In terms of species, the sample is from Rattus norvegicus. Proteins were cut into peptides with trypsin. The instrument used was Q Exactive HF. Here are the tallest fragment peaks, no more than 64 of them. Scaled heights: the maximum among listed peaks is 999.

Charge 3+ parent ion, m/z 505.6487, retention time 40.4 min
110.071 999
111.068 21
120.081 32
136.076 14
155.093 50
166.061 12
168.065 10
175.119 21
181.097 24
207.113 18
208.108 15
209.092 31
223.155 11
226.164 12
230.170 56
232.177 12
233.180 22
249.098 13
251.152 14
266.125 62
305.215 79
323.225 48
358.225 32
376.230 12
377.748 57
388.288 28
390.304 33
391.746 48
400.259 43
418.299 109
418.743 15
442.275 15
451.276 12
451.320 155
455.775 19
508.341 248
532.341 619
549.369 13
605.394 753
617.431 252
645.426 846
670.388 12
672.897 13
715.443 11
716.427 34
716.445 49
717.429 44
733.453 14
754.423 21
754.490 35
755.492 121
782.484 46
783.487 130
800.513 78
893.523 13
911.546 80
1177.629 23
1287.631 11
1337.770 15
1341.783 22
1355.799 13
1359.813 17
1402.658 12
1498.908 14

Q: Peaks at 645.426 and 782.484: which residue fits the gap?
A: Between the peaks lies a gap of 137.058, matching histidine (H), for which the residue mass is 137.059.

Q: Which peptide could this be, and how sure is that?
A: [TMTpro]-LNLHQPGK[TMTpro]
Confidence: high, 99%
Also possible: none found

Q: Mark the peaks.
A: 110.071 H immonium, 645.426 b_3, 605.394 y_3, 532.341 b_2, 617.431 a_3, 508.341 y_2, 451.320 y_1, 418.299 b_1, 305.215 intact tag, 266.125 int(HQ), 391.746 b_4++, 782.484 b_4, 754.490 a_4, 716.427 y_4-NH3, 390.304 a_1, 455.775 b_5++, 733.453 y_4, 251.152 int(LH), 893.523 b_5-NH3, 226.164 y_1++, 715.443 y_4-H2O, 223.155 int(LH-CO)

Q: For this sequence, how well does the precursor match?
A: Since the calculated m/z is 505.6481, the error works out to +1.1 ppm.

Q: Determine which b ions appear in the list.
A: b1, b2, b3, b4 and b5.

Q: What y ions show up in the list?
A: y1, y2, y3 and y4.